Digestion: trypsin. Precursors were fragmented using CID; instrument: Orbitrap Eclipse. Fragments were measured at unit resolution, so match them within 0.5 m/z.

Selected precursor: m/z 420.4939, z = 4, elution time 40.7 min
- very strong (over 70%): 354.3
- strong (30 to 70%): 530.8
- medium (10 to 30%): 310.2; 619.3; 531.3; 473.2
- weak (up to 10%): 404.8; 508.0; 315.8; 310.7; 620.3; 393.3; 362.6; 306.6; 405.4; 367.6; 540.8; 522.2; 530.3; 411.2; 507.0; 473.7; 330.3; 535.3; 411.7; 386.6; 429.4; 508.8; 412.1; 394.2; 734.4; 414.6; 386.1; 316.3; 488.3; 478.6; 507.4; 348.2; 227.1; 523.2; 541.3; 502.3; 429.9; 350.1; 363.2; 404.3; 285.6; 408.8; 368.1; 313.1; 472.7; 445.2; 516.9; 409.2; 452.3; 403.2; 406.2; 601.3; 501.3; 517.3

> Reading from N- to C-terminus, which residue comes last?
Arginine, written R.

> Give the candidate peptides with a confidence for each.
(+304.21)-AK(+304.21)HDPEFAR - confident

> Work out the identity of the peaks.
310.2: y5²⁺
354.3: b4³⁺
367.6: y6²⁺
393.3: y3
394.2: y3 13C
404.8: b2²⁺
522.2: y4
523.2: y4 13C
530.8: b4²⁺
619.3: y5
620.3: y5 13C
734.4: y6

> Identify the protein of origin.
Tryptophan synthase beta chain (trpB, A0A291Q5L2), residues 47 to 55.